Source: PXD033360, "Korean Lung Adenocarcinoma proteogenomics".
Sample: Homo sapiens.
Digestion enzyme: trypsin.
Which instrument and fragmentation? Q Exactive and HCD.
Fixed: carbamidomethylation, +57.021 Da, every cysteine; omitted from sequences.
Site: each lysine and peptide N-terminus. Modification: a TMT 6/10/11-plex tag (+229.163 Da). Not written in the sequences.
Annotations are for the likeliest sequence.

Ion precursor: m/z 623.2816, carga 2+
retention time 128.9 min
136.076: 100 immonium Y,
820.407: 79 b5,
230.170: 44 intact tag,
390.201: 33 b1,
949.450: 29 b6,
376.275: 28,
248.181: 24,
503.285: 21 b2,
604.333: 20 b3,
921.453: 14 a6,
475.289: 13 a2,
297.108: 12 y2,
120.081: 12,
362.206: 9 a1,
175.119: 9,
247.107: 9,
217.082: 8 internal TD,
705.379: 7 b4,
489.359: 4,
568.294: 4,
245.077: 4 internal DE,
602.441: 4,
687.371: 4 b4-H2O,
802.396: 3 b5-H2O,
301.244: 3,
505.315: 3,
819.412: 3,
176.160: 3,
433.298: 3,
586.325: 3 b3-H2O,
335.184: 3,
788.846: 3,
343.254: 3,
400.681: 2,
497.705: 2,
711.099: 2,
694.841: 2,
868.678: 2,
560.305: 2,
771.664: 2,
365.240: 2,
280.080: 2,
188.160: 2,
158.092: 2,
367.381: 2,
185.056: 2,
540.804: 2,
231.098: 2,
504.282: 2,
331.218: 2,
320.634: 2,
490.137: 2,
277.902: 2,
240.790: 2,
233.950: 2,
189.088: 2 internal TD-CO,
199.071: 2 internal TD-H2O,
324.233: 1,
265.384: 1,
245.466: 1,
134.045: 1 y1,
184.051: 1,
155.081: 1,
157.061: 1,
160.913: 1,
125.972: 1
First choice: CLTTDEYD
Probability correct: 0.99
Precursor error: +4.2 ppm
Share of listed intensity explained: 70%
Bonds covered: 7 of 7
Protein match: Flavin reductase (NADPH) (BLVRB, P30043)
Protein positions: 188-195
Observed mass: 1244.549 Da
Peptide ends: one end was not made by the enzyme
Order taken from the database: none